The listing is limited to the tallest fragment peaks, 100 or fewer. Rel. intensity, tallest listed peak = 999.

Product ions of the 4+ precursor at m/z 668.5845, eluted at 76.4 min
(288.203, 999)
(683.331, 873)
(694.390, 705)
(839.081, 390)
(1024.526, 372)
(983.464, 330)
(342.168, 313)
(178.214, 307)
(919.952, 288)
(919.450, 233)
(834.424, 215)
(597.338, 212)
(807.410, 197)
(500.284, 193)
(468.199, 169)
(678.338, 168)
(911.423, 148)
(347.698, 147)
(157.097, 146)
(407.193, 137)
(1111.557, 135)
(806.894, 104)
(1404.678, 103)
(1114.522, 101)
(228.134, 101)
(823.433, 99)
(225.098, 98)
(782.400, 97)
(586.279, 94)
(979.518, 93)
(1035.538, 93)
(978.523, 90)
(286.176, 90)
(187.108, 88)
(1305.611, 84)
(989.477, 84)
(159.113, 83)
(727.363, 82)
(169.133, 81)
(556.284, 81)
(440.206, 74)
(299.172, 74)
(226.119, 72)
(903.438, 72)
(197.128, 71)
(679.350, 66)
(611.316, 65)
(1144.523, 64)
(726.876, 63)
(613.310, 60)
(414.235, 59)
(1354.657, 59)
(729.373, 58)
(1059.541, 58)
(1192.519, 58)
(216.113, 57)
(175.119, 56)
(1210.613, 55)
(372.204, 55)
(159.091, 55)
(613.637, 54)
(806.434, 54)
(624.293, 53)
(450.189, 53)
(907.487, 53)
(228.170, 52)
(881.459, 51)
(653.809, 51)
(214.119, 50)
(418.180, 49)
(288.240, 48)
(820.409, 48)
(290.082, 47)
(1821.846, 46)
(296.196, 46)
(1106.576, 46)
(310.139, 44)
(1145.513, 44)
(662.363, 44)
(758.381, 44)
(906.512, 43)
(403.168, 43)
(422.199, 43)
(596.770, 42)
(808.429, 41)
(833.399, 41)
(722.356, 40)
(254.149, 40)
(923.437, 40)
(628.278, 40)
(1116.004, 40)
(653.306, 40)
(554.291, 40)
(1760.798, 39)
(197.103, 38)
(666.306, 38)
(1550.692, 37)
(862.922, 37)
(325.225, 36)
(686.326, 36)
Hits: {"GVGWSHPLPQC[+57.0215]EIVKC[+57.0215]EPPPDIR": "99%"}
Mods: carbamidomethylation on C11 and carbamidomethylation on C16
Formula: C118H183N33O34S2
Monoisotopic mass: 2670.3047 Da
Precursor error: +1.6 ppm
Intensity explained: 54%
Order taken from the database: G1-V2, W4-H6, P7-L8, P9-Q10, P20-D21
Assignments:
* 157.097 = b2
* 159.091 = imm W
* 175.119 = y1
* 197.103 = SH-28 internal
* 214.119 = b3
* 225.098 = SH internal
* 226.119 = PQ internal
* 228.170 = VK internal
* 288.203 = y2
* 290.082 = C[+57.0215]E internal
* 299.172 = y5(2+)
* 310.139 = PPD internal
* 347.698 = y6(2+)
* 403.168 = C[+57.0215]EI internal
* 407.193 = PPPD internal
* 468.199 = GWSH internal
* 500.284 = y4
* 556.284 = y9(2+)
* 597.338 = y5
* 613.310 = y15(3+)
* 624.293 = b6
* 628.278 = PQC[+57.0215]EI internal
* 662.363 = y11(2+)
* 666.306 = b12-17(2+)
* 694.390 = y6
* 722.356 = b13-18(2+)
* 726.876 = y12(2+)
* 806.434 = a8
* 806.894 = y13(2+)
* 823.433 = y7
* 834.424 = b8
* 839.081 = y21(3+)
* 919.450 = y15(2+)
* 919.952 = y15(2+) isotope
* 983.464 = y8
* 989.477 = b17(2+)
* 1024.526 = y17(2+)
* 1059.541 = b10
* 1111.557 = y9
* 1210.613 = y10
Probable second peptide in the scan: SVVQPSVGAAAGPVVPPC[+57.0215]PGR (3+, m/z 668.02): b2 187.108, b3 286.176, b4 414.235, y5 586.279, y6 683.331, y7 782.400, y9 978.523, y10 1035.538, y11 1106.576

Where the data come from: Species of origin: Macaca mulatta. Sample conditions: material: depleted plasma; health: cortical injury of primary motor cortex; time: 14 days after injury (before second infusion). Enzymatic digestion was performed using trypsin. For these measurements the instrument was Orbitrap Fusion Lumos and fragmentation was done by HCD.